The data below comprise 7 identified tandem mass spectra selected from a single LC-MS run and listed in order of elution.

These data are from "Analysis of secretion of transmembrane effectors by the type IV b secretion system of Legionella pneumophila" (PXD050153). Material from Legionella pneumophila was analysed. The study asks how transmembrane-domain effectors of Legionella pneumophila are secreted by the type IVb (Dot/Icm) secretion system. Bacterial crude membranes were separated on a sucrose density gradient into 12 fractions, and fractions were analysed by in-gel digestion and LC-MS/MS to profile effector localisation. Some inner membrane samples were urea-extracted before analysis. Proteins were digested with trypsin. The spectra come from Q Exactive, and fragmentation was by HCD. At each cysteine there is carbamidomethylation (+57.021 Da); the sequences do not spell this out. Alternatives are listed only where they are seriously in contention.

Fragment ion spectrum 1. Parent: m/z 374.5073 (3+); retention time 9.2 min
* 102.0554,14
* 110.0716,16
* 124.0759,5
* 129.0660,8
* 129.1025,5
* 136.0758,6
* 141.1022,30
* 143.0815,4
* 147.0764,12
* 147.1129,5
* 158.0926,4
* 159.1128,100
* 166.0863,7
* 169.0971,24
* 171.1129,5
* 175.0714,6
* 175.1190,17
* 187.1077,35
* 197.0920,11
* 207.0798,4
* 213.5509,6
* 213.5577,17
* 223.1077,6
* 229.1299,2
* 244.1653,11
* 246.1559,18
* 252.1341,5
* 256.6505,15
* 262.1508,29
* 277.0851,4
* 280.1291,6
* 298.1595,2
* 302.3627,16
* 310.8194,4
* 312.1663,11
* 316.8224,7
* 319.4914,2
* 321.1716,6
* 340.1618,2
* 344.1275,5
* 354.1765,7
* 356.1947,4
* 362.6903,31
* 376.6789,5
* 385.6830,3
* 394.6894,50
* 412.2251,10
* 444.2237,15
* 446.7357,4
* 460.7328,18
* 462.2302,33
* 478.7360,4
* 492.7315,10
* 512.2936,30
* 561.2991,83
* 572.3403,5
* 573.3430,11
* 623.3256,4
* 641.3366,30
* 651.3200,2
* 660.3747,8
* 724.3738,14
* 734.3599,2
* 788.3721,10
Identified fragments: 102.0554 imm(E); 110.0716 imm(H); 158.0926 y1-NH3+; 175.1190 y1+; 207.0798 a2+; 256.6505 y4++; 262.1508 y2+; 312.1663 y5-H2O++; 321.1716 y5++; 362.6903 y6-CH4SO++; 385.6830 y6-H2O++; 394.6894 y6++; 412.2251 y7-CH4SO++; 444.2237 y7++; 478.7360 y8-H2O++; 512.2936 y4+; 623.3256 y5-H2O+; 641.3366 y5+; 724.3738 y6-CH4SO+; 788.3721 y6+
ID: M(ox)SVM(ox)EHLSR
Est. probability: 0.99
Lower-ranked matches: n/a
Intensity explained: 36%
Source protein: ABC transporter ATP-binding protein (JBJ86_02285, A0AAN5T0K1)

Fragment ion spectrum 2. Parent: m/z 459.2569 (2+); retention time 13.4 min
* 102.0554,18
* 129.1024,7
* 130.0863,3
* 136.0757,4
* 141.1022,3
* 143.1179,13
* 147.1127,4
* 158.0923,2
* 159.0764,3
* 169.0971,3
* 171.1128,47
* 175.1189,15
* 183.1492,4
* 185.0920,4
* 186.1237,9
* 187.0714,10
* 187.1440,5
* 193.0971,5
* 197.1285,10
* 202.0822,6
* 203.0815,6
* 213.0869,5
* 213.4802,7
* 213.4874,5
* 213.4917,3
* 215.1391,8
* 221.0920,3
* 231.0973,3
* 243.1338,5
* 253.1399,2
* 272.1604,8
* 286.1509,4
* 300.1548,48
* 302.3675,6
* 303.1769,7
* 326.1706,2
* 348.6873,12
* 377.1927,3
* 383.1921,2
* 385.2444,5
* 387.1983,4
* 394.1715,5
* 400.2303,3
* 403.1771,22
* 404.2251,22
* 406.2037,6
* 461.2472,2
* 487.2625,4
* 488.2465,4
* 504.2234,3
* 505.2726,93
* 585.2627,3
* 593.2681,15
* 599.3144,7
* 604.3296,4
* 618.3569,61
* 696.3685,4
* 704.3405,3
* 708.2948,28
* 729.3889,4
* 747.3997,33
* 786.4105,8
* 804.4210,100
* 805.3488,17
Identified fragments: 102.0554 imm(E); 143.1179 a2+; 158.0923 y1-NH3+; 159.0764 GE-CO internal; 171.1128 b2+; 175.1189 y1+; 187.0714 GE internal; 187.1440 IT-CO internal; 197.1285 IT-H2O internal; 215.1391 IT internal; 243.1338 EI internal; 253.1399 y4++; 272.1604 a3+; 286.1509 y2-NH3+; 300.1548 b3+; 303.1769 y2+; 387.1983 y3-NH3+; 404.2251 y3+; 487.2625 y4-H2O+; 488.2465 y4-NH3+; 505.2726 y4+; 618.3569 y5+; 729.3889 y6-H2O+; 747.3997 y6+; 786.4105 y7-H2O+; 804.4210 y7+
ID: LGEITTQR
Est. probability: 0.99
Lower-ranked matches: n/a
Intensity explained: 69%

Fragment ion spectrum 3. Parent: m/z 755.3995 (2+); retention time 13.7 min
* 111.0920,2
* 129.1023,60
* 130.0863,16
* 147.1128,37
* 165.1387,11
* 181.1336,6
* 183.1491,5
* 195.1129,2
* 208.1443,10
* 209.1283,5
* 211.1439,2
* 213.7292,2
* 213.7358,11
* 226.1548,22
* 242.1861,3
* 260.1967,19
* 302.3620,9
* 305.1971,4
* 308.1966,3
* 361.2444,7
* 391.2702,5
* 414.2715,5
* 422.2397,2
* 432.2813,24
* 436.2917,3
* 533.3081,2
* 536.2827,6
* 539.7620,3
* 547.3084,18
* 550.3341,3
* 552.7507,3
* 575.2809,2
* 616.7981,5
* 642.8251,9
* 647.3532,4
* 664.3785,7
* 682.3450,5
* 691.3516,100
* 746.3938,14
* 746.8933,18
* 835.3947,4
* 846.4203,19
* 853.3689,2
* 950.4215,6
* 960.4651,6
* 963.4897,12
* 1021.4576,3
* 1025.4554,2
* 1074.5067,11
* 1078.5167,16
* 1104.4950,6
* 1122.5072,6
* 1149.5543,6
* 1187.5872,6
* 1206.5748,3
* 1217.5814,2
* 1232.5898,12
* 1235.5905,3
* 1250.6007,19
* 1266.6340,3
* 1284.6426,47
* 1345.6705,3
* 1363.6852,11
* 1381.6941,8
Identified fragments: 129.1023 y1-H2O+; 130.0863 y1-NH3+; 147.1128 y1+; 183.1491 PI-CO internal; 195.1129 PP internal; 208.1443 b2-H2O+; 209.1283 b2-NH3+; 211.1439 PI internal; 226.1548 b2+; 242.1861 y2-H2O+; 260.1967 y2+; 305.1971 b3-H2O+; 308.1966 PPI internal; 361.2444 y3+; 414.2715 y4-H2O+; 422.2397 PPIN internal; 432.2813 y4+; 436.2917 b4+; 533.3081 b5-NH3+; 536.2827 PPINN internal; 539.7620 b10++; 547.3084 y5+; 550.3341 b5+; 575.2809 b11++; 616.7981 b12-H2O++; 642.8251 y12++; 647.3532 b6-NH3+; 664.3785 b6+; 682.3450 b13++; 691.3516 y13++; 746.3938 precursor-H2O++; 746.8933 precursor-H2O++ isotope; 846.4203 y8+; 960.4651 y9+; 963.4897 b9+; 1074.5067 y10+; 1078.5167 b10+; 1149.5543 b11+; 1187.5872 y11+; 1232.5898 b12-H2O+; 1250.6007 b12+; 1266.6340 y12-H2O+; 1284.6426 y12+; 1345.6705 b13-H2O+; 1363.6852 b13+; 1381.6941 y13+
ID: KPPINNPSDDATIK
Est. probability: 0.99
Lower-ranked matches: n/a
Intensity explained: 87%

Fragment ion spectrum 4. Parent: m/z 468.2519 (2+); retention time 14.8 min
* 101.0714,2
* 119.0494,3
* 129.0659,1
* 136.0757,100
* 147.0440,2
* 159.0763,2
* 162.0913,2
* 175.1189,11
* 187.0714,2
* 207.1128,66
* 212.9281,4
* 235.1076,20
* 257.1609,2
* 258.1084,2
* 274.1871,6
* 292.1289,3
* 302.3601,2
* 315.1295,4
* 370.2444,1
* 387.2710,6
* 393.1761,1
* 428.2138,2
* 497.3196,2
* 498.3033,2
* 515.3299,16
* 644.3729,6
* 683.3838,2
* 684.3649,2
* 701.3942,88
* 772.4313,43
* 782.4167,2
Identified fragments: 101.0714 imm(Q); 129.0659 AG internal; 136.0757 imm(Y); 159.0763 GE-CO internal; 175.1189 y1+; 187.0714 GE internal; 207.1128 a2+; 235.1076 b2+; 257.1609 y2-NH3+; 258.1084 EQ internal; 274.1871 y2+; 292.1289 b3+; 315.1295 GEQ internal; 370.2444 y3-NH3+; 387.2710 y3+; 428.2138 GEQI internal; 497.3196 y4-H2O+; 498.3033 y4-NH3+; 515.3299 y4+; 644.3729 y5+; 683.3838 y6-H2O+; 684.3649 y6-NH3+; 701.3942 y6+; 772.4313 y7+
ID: YAGEQIVR
Est. probability: 0.99
Lower-ranked matches: n/a
Intensity explained: 96%
Source protein: Large ribosomal subunit protein uL6 (rplF, Q5ZYM8)

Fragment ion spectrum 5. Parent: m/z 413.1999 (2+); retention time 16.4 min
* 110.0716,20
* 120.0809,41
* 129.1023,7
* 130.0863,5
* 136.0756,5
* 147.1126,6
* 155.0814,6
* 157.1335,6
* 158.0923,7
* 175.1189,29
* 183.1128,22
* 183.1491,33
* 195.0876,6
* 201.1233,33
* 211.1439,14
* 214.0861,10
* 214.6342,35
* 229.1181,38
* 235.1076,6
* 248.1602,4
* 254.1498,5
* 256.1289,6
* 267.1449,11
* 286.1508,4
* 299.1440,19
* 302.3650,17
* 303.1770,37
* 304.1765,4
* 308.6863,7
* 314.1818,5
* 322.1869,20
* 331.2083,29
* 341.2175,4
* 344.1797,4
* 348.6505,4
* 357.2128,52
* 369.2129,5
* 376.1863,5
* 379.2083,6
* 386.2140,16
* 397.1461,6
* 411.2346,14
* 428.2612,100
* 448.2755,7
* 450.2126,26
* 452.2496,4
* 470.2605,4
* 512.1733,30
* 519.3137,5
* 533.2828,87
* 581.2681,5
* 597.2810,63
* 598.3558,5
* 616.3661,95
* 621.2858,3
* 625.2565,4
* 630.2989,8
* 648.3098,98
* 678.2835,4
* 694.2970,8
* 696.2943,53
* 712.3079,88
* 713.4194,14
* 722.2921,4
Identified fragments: 120.0809 imm(F); 158.0923 y1-NH3+; 175.1189 y1+; 201.1233 a2+; 229.1181 b2+; 267.1449 y5-CH4SO++; 286.1508 y3-NH3+; 299.1440 y5++; 303.1770 y3+; 376.1863 b3+; 386.2140 y4-CH4SO+; 450.2126 y4+; 533.2828 y5-CH4SO+; 597.2810 y5+; 648.3098 y6-CH4SO+; 694.2970 y6-H2O+; 712.3079 y6+
ID: IDFM(ox)GAR
Est. probability: 0.99
Lower-ranked matches: n/a
Intensity explained: 46%
Source protein: Protein-export membrane protein SecF (secF, A0A2S6EXV4)
Another precursor seems to contribute: LPPASLTK (2+), giving 147.1126 y1+; 211.1439 b2+; 248.1602 y2+; 448.2755 y4+; 519.3137 y5+; 616.3661 y6+; 713.4194 y7+

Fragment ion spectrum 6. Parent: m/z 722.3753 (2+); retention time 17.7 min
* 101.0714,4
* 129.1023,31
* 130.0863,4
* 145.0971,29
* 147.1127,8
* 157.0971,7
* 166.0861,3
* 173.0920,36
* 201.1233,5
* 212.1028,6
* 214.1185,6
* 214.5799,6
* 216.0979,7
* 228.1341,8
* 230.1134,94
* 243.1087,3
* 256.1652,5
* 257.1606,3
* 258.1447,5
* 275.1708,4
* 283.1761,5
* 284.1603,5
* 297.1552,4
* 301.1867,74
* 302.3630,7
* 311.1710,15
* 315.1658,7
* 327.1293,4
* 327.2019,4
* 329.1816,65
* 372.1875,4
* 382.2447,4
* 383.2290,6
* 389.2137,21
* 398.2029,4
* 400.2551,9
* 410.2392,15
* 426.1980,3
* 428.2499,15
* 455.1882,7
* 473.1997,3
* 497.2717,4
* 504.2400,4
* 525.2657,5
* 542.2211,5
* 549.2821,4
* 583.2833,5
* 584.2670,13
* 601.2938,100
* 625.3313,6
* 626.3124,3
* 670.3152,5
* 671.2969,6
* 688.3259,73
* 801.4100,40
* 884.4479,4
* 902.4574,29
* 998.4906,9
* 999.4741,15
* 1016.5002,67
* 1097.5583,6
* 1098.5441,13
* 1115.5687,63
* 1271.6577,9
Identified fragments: 101.0714 imm(Q); 129.1023 y1-H2O+; 130.0863 y1-NH3+; 145.0971 a2+; 147.1127 y1+; 157.0971 GV internal; 173.0920 b2+; 201.1233 LS internal; 212.1028 b3-H2O+; 214.1185 VN internal; 216.0979 NT internal; 228.1341 AGV internal; 230.1134 b3+; 243.1087 NQ internal; 256.1652 GVV internal; 257.1606 y2-H2O+; 258.1447 y2-NH3+; 275.1708 y2+; 297.1552 VNT-H2O internal; 301.1867 a4+; 311.1710 b4-H2O+; 315.1658 VNT internal; 327.1293 PDN internal; 327.2019 AGVV internal; 329.1816 b4+; 372.1875 y3-NH3+; 389.2137 y3+; 400.2551 a5+; 410.2392 b5-H2O+; 428.2499 b5+; 455.1882 PDNQ internal; 504.2400 y4+; 525.2657 b6-NH3+; 549.2821 y10-H2O++; 583.2833 y5-H2O+; 584.2670 y5-NH3+; 601.2938 y5+; 625.3313 b7-H2O+; 626.3124 b7-NH3+; 670.3152 y6-H2O+; 671.2969 y6-NH3+; 688.3259 y6+; 801.4100 y7+; 884.4479 y8-H2O+; 902.4574 y8+; 998.4906 y9-H2O+; 999.4741 y9-NH3+; 1016.5002 y9+; 1097.5583 y10-H2O+; 1098.5441 y10-NH3+; 1115.5687 y10+; 1271.6577 y12+
ID: TAGVVNTLSPDNQK
Est. probability: 0.99
Lower-ranked matches: n/a
Intensity explained: 95%
Source protein: Dot/Icm T4SS effector PpeB (ppeB, A0A128U062)

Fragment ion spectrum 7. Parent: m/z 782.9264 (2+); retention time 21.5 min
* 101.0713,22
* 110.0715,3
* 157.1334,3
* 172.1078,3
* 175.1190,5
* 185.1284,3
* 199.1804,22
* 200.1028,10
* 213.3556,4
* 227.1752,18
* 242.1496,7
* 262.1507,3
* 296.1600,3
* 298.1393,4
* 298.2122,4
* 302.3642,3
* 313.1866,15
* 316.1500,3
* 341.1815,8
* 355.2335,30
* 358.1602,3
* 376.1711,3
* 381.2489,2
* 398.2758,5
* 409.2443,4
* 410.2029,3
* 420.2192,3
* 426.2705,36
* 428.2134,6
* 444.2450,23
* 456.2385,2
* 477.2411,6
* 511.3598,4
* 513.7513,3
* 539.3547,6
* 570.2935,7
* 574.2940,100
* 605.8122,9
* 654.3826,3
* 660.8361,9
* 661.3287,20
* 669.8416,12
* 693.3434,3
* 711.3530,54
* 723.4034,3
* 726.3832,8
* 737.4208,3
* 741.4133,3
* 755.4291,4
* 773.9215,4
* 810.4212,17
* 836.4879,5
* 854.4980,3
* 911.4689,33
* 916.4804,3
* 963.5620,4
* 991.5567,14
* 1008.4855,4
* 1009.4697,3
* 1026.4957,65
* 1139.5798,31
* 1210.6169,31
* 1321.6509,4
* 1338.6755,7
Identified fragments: 101.0713 imm(Q); 110.0715 imm(H); 157.1334 AI-CO internal; 172.1078 QA-CO internal; 175.1190 y1+; 185.1284 AI internal; 199.1804 a2+; 200.1028 QA internal; 227.1752 b2+; 242.1496 LQ internal; 262.1507 y2+; 298.1393 DTV-H2O internal; 313.1866 LQA internal; 316.1500 DTV internal; 355.2335 b3+; 398.2758 a4+; 409.2443 b4-NH3+; 420.2192 y4+; 426.2705 b4+; 428.2134 QAID internal; 456.2385 y9++; 477.2411 y5+; 511.3598 a5+; 513.7513 y10++; 539.3547 b5+; 570.2935 y11++; 574.2940 y6+; 605.8122 y12++; 654.3826 b6+; 660.8361 y13-H2O++; 661.3287 y13-NH3++; 669.8416 y13++; 693.3434 y7-H2O+; 711.3530 y7+; 726.3832 y14++; 737.4208 b7-H2O+; 755.4291 b7+; 773.9215 precursor-H2O++; 810.4212 y8+; 836.4879 b8-H2O+; 854.4980 b8+; 911.4689 y9+; 963.5620 a9+; 991.5567 b9+; 1008.4855 y10-H2O+; 1009.4697 y10-NH3+; 1026.4957 y10+; 1139.5798 y11+; 1210.6169 y12+; 1321.6509 y13-NH3+; 1338.6755 y13+
ID: LLQAIDTVHPGSASR
Est. probability: 0.99
Lower-ranked matches: n/a
Intensity explained: 91%
Source protein: Type 4 adapter protein IcmW (icmW, Q5ZS31)